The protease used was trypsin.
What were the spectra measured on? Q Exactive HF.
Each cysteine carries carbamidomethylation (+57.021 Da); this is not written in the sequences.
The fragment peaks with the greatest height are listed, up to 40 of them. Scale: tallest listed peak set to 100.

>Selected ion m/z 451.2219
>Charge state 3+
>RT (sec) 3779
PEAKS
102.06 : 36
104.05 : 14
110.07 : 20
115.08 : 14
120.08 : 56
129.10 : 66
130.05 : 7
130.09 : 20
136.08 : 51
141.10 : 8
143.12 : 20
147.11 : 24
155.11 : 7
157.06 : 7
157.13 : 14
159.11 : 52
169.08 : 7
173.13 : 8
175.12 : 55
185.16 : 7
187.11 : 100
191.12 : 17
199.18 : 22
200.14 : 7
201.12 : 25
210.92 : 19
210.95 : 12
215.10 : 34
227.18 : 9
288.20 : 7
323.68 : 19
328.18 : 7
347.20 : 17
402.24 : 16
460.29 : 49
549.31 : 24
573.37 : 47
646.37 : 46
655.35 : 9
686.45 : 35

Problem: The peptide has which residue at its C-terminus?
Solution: Residue: arginine (R).

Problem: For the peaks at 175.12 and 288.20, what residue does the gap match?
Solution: Gap of 113.08 observed, consistent with residue mass 113.08 for leucine or isoleucine (L/I).

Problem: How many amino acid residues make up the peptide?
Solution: Its length is 12 residues.

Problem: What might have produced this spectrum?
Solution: SVSSESEPFNLR [0.99]

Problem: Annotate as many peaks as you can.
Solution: imm. E (102.06); imm. F (120.08); a2+ (159.11); y1+ (175.12); b2+ (187.11); y2+ (288.20); y5++ (323.68); y3+ (402.24); y4+ (549.31); y5+ (646.37)